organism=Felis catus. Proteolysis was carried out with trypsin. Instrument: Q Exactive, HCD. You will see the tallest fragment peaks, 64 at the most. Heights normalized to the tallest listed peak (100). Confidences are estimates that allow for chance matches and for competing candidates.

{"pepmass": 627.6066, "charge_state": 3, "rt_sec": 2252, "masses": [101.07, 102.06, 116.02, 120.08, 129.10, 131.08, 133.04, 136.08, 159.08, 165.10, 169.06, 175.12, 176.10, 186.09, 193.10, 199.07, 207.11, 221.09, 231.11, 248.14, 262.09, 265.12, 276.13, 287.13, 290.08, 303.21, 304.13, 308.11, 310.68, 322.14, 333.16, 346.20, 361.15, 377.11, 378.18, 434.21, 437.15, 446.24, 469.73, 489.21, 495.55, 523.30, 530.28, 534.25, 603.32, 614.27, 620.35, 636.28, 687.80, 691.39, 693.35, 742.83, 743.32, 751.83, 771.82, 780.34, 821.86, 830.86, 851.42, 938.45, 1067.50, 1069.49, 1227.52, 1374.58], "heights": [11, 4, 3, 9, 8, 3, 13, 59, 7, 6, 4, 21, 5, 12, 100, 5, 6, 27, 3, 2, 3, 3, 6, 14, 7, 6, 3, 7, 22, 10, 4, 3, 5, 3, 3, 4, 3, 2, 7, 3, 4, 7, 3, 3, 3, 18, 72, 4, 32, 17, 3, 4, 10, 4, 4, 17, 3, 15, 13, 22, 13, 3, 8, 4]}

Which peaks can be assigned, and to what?
193.10: a2
620.35: y5
136.08: imm Y
687.80: y11 2+
221.09: b2
310.68: y5 2+
938.45: y8
175.12: y1
614.27: y10 2+
691.39: y6
780.34: y13 2+
830.86: y14 2+
287.13: internal TGQ
133.04: imm C(cam)
851.42: y7
1067.50: y9
186.09: internal GQ
101.07: imm Q
743.32: y12-NH3 2+
322.14: b3
120.08: imm F
1227.52: y10
523.30: y4
290.08: internal C(+57.02)E
469.73: y8 2+
308.11: internal FC(+57.02)
159.08: internal TG
276.13: internal QF
303.21: y2
361.15: b4-H2O
333.16: internal GQF
636.28: b6-H2O
751.83: y12 2+
771.82: y13-NH3 2+
102.06: imm E
434.21: internal TGQF
489.21: b5-H2O
131.08: internal TG-CO
304.13: b3-H2O
437.15: internal FC(+57.02)E
262.09: internal C(+57.02)E-CO
534.25: y9 2+
377.11: internal C(+57.02)ES
603.32: y5-NH3
346.20: y6 2+
821.86: y14-H2O 2+
265.12: internal YT
446.24: internal PGYK
248.14: internal QF-CO

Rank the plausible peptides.
GYTGQFC(+57.02)ESC(+57.02)APGYKR
Reliability: near certain, 99%

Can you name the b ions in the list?
b2 and b3.

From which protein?
Laminin subunit gamma 3 (LAMC3, A0ABI8AC49), residues 589 to 604.